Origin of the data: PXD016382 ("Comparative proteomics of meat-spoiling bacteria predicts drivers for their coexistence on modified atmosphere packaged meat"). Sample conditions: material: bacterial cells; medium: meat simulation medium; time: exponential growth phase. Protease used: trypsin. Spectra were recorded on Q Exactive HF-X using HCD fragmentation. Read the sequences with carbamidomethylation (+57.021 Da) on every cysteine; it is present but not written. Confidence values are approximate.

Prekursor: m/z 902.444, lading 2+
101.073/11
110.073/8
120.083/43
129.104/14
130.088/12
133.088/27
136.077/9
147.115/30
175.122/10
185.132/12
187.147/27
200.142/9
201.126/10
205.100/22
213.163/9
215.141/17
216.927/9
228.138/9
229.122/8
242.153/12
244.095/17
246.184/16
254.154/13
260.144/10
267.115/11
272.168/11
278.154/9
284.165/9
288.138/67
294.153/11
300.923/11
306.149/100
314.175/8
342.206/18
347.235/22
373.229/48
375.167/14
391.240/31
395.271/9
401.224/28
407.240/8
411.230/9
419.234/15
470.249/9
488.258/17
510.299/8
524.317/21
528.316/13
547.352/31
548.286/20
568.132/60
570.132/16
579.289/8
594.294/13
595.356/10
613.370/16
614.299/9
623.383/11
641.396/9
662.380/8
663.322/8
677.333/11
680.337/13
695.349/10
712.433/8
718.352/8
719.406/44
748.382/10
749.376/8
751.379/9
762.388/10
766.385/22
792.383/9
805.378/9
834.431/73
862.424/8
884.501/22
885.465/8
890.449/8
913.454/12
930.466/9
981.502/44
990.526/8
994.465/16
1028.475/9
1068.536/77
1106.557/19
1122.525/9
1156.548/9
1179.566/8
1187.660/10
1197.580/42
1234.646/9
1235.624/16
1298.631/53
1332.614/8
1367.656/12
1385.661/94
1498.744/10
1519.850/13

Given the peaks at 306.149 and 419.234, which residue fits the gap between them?
Gap 113.085: leucine or isoleucine (L/I), residue mass 113.084.

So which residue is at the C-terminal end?
Residue: lysine (K).

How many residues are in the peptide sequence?
It has 17 residues.

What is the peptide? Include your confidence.
FGTISTESFN[Deamidated]GDSLTVK
Posterior probability: 99%

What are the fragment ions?
147.115 = y1, 246.184 = y2, 347.235 = y3, 547.352 = y5, 662.380 = y6, 719.406 = y7, 834.431 = y8, 981.502 = y9, 1068.536 = y10, 1197.580 = y11, 1298.631 = y12, 1385.661 = y13, 1498.744 = y14, 205.100 = b2, 306.149 = b3, 419.234 = b4, 129.104 = y1-H2O, 130.088 = y1-NH3, 1179.566 = y11-H2O, 1367.656 = y13-H2O, 288.138 = b3-H2O, 401.224 = b4-H2O, 488.258 = b5-H2O, 718.352 = b7-H2O, 805.378 = b8-H2O, 278.154 = a3, 391.240 = a4, 187.147 = TI-CO internal, 201.126 = IS internal, 215.141 = TI internal, 120.083 = imm. F

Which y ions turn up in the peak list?
y1, y2, y3, y5, y6, y7, y8, y9, y10, y11, y12, y13 and y14.

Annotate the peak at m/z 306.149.
Identity of m/z 306.149: b3 - the first 3 residues (FGT), charge 1+.

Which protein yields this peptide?
DUF4097 domain-containing protein (CKN69_02185, A0A7Z8D0L7, Carnobacterium divergens), residues 151 to 167.

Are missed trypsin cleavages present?
There are none.